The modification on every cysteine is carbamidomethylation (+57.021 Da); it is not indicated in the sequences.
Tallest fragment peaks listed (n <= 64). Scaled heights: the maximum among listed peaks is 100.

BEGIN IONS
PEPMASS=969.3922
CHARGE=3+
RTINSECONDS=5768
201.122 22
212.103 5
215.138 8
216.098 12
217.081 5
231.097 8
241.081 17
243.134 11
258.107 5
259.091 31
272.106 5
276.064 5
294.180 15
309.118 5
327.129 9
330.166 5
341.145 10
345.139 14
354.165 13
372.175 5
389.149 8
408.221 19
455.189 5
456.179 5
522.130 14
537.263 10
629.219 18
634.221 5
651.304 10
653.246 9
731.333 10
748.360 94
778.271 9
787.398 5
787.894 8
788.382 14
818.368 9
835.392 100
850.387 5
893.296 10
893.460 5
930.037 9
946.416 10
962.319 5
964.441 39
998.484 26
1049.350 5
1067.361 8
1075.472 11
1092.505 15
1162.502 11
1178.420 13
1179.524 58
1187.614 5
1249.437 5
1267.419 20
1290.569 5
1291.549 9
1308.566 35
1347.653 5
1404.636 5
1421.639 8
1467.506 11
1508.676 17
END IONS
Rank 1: EEICDMDSSEAMSLESQESPNENFK
Est. probability: 0.99
Other possibilities: none
Matched intensity: 82% | Bonds covered: 16 of 24 | From protein: Telomere-associated protein RIF1 (RIF1, Q5UIP0) | Measured neutral mass: 2905.155 Da | Order not shown by the fragments: C4-M6, E10-M12, S16-Q17, F24-K25
Ions assigned: 201.122 [int SL]; 212.103 [int PN]; 215.138 [int EI-CO]; 216.098 [int SQ]; 217.081 [int SE]; 231.097 [a2]; 241.081 [b2-H2O]; 243.134 [int EI]; 258.107 [int QE]; 259.091 [b2]; 276.064 [int CD]; 294.180 [y2]; 327.129 [int ESQ-H2O]; 330.166 [int SLE]; 341.145 [int PNE]; 345.139 [int ESQ]; 354.165 [b3-H2O]; 372.175 [b3]; 389.149 [int ICD]; 408.221 [y3]; 455.189 [int PNEN]; 522.130 [int CDMD]; 537.263 [y4]; 629.219 [b5-H2O]; 651.304 [y5]; 731.333 [y6-NH3]; 748.360 [y6]; 778.271 [b6]; 818.368 [y7-NH3]; 835.392 [y7]; 893.296 [b7]; 946.416 [y8-H2O]; 962.319 [b8-H2O]; 964.441 [y8]; 1049.350 [b9-H2O]; 1067.361 [b9]; 1075.472 [y9-NH3]; 1162.502 [y10-NH3]; 1179.524 [y10]; 1249.437 [b11-H2O]; 1291.549 [y11-NH3]; 1308.566 [y11]; 1404.636 [y12-NH3]; 1421.639 [y12]; 1467.506 [b13-H2O]; 1508.676 [y13]

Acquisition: Sampled organism(s): Homo sapiens. Conditions of this sample: strain: K562; treatment: none (nuclear proteome); extract: nuclear extract, FASP digest; method: label-free, SAX fractionation; fraction: SAX pH 3. Proteolysis: trypsin. Fragmentation was carried out by HCD.